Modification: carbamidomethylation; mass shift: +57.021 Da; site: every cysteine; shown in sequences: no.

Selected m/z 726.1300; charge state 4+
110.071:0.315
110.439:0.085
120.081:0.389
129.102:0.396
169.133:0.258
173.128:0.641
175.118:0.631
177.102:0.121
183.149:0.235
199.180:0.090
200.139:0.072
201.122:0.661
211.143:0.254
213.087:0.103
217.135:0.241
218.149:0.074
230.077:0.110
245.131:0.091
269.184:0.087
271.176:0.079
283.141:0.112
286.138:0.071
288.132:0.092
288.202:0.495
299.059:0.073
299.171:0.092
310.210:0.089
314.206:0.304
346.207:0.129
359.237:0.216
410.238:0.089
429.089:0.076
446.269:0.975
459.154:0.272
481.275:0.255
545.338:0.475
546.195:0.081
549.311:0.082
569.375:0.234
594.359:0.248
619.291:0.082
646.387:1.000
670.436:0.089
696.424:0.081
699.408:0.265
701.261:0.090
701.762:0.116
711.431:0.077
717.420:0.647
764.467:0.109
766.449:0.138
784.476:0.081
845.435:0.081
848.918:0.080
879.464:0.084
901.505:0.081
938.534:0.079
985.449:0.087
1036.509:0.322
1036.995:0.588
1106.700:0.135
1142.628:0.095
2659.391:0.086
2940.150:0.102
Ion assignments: y1 +R (175.118), y2 +L (288.202), y3 +A (359.237), y4 +S (446.269), y5 +V (545.338), y6 +T (646.387), y7 +A (717.420), b21 2+ (1036.509), y2-NH3 (271.176), y7-H2O (699.408), b3-H2O (288.132), a2 (177.102), internal TV-CO (173.128), internal TV (201.122), internal PD (213.087), internal IM-CO (217.135), internal IM (245.131), internal AAGV (299.171), internal PDMD (459.154), imm H (110.071), imm F (120.081)
Sequences that fit: {"GFTAAGVLAAHKIMASSPDMDLATVSALR": 0.90}
Mods: none; Molecular formula: C126H209N35O39S2; Calculated monoisotopic mass: 2900.4888 Da; Mass error: +0.7 ppm; Explained intensity: 58%; Backbone bonds with an ion: 8 of 28; Species: Homo sapiens; Observed mass: 2900.491 Da; Order not fixed by the main ion series: G1-D21

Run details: Sample: Homo sapiens. Enzymatic digestion was performed using trypsin. Fragmentation was carried out by HCD.